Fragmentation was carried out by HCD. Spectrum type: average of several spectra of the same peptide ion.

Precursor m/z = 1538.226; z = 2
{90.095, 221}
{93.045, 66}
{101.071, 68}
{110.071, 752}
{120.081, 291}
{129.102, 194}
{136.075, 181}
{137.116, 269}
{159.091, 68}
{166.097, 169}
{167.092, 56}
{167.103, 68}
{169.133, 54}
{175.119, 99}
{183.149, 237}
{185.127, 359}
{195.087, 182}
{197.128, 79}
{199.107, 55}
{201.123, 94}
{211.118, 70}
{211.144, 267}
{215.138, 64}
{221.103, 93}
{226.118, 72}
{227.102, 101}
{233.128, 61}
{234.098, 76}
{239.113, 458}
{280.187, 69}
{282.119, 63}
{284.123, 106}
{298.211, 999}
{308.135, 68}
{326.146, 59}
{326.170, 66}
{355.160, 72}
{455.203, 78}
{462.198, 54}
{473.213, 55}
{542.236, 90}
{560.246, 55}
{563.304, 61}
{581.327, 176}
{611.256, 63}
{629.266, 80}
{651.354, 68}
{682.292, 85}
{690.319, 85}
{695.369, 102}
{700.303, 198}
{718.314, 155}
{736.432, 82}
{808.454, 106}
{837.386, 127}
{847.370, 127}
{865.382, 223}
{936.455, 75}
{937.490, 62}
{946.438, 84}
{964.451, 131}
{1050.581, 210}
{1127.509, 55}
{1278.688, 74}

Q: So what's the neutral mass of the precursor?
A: By the relation M = (m/z − 1.00728) × 2, M is 3074.437 Da.

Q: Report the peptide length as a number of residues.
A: Its length is 27 residues.

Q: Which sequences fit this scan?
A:
- HTSFSSAFVYPEVDDDIDIEINPADLR[Label:13C(6)15N(4)] (confident)

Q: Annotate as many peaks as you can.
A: 185.13 (y1), 298.21 (y2), 581.33 (y5), 695.37 (y6), 808.45 (y7), 937.49 (y8), 1050.58 (y9), 1278.69 (y11), 239.11 (b2), 326.15 (b3), 473.21 (b4), 560.25 (b5), 718.31 (b7), 865.38 (b8), 964.45 (b9), 1127.51 (b10), 221.10 (b2-18), 308.14 (b3-18), 455.20 (b4-18), 542.24 (b5-18), 629.27 (b6-18), 700.30 (b7-18), 847.37 (b8-18), 946.44 (b9-18), 211.12 (a2), 690.32 (a7), 837.39 (a8), 936.46 (a9), 199.11 (internal PE-28), 227.10 (internal PE), 284.12 (internal PAD), 326.17 (internal PEV), 110.07 (imm H), 120.08 (imm F), 136.08 (imm Y)